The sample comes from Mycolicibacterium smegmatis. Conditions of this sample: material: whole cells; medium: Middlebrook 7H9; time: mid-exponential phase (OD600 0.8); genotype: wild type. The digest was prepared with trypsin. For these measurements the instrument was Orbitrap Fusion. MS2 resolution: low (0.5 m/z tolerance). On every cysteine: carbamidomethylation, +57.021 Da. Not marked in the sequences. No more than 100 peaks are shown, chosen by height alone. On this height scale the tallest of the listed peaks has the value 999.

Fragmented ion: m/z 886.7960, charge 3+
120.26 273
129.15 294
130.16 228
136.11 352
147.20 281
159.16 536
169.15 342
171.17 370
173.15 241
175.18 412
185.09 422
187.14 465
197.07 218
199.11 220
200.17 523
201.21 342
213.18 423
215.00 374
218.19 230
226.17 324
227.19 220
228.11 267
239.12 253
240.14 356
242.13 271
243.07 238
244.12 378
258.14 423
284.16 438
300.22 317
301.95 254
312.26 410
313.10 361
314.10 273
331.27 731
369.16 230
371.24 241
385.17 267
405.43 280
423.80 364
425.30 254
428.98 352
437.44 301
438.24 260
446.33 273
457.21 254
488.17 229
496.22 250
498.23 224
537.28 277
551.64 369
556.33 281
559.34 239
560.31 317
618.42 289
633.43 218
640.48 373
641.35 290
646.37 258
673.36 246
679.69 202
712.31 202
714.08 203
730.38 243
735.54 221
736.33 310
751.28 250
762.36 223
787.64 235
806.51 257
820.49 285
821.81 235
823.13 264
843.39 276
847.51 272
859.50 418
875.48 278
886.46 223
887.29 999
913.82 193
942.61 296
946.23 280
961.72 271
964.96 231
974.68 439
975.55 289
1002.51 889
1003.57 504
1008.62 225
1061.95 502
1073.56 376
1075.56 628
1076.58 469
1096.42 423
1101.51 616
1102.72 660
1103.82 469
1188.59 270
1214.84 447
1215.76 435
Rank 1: RLQIEFSQVIQQITDGEGGEVSPK
How sure: near certain
Theoretical neutral mass: 2657.3661 Da; Bond coverage: 14 of 23; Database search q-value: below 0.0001; Species: Mycolicibacterium smegmatis; Precursor neutral mass: 2657.366 Da; Order not fixed by the main ion series: R1-E5, S7-Q8, G16-E17, E20-V21
Peaks accounted for:
- Imm-F, 120.26
- a1 or y1-H2O, 129.15
- y1, 147.20
- y2-H2O, 226.17
- a2, 242.13
- y2, 244.12
- y3, 331.27
- b9 2+, 551.64
- y5, 559.34
- b5, 640.48
- y7, 673.36
- y14-H2O 2+, 714.08
- b12 2+, 736.33
- b6, 787.64
- b14 2+, 843.39
- y9, 859.50
- y10, 974.68
- y10 13C, 975.55
- b8, 1002.51
- b8 13C, 1003.57
- y11, 1075.56
- y11 13C, 1076.58
- y12, 1188.59
- b10, 1214.84